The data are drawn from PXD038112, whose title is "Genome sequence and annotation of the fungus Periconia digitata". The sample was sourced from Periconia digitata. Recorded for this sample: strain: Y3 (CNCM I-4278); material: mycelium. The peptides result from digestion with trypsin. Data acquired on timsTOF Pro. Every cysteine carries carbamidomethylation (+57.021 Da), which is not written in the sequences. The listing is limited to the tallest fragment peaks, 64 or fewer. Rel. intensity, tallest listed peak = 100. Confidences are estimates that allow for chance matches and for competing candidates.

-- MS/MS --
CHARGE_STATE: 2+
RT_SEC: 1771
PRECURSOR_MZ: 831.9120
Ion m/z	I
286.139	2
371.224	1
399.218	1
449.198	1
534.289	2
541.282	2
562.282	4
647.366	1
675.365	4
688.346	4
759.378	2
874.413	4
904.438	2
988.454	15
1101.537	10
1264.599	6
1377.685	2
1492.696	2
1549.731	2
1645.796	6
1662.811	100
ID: LGDIYINDAFGTAHR
Reliability: high
Modified residues: none; Formula: C74H111N21O23; Monoisotopic mass: 1661.8162 Da; Precursor mass error: -4.0 ppm; Explained intensity: 96%; Bond coverage: 10 of 14; Species: Periconia digitata
Explained peaks:
  286.139 b3
  371.224 a4
  399.218 b4
  449.198 internal GDIY
  534.289 a5
  541.282 y5
  562.282 b5
  675.365 b6
  688.346 y6
  759.378 y7
  874.413 y8
  904.438 b8
  988.454 y9
  1101.537 y10
  1264.599 y11
  1377.685 y12
  1492.696 y13
  1549.731 y14
  1662.811 p